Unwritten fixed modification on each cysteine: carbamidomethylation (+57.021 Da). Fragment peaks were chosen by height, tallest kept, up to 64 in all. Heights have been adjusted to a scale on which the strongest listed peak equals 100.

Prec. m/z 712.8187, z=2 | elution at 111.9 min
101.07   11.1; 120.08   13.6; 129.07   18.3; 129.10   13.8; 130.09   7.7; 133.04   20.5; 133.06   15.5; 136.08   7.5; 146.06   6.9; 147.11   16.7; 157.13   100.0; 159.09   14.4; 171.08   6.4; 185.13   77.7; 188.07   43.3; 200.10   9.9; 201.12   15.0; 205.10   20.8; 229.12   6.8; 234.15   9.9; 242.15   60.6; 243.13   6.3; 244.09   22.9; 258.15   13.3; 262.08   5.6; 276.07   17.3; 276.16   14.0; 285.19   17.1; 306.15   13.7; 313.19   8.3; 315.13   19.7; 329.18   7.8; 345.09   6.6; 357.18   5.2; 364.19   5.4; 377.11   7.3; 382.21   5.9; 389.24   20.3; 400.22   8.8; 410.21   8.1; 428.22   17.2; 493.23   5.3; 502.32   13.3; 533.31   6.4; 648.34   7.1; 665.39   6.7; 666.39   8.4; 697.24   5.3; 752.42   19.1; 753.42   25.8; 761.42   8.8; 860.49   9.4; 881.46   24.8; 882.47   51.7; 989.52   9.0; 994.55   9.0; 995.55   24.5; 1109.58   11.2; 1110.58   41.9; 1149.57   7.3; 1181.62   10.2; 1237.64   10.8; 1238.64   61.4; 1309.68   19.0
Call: DCCEVIDWISK
Confidence: very likely
Formula: C60H93N15O21S2
Precursor mass error: +8.2 ppm
Share of listed intensity explained: 13%
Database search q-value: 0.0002
From protein: Xaa-Pro dipeptidyl-peptidase C-terminal domain-containing protein (NEMVEDRAFT_v1g136834, A7SXL0)
Ion assignments: 133.04 is immonium C(cam) | 276.07 is b_2 | 147.11 is y_1 | 159.09 is immonium W | 129.10 is y_1-H2O | 234.15 is y_2 | 860.49 is y_7 | 989.52 is y_8 | 761.42 is y_6 | 130.09 is y_1-NH3 | 1149.57 is y_9 | 648.34 is y_5 | 533.31 is y_4
Apparently also in the isolation window: LAGADIESYLLEK (2+), giving 185.13 is b_2 | 242.15 is b_3 | 276.16 is y_2 | 313.19 is b_4 | 389.24 is y_3 | 428.22 is b_5 | 502.32 is y_4 | 665.39 is y_5 | 752.42 is y_6 | 881.46 is y_7 | 994.55 is y_8 | 1109.58 is y_9 | 1237.64 is y_11

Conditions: Sample species: Nematostella vectensis. The sample: material: whole polyps (3 females pooled); strain: North Carolina population; treatment: control (20 °C, normal conditions). Protease used: trypsin. Acquisition: HCD on Q Exactive.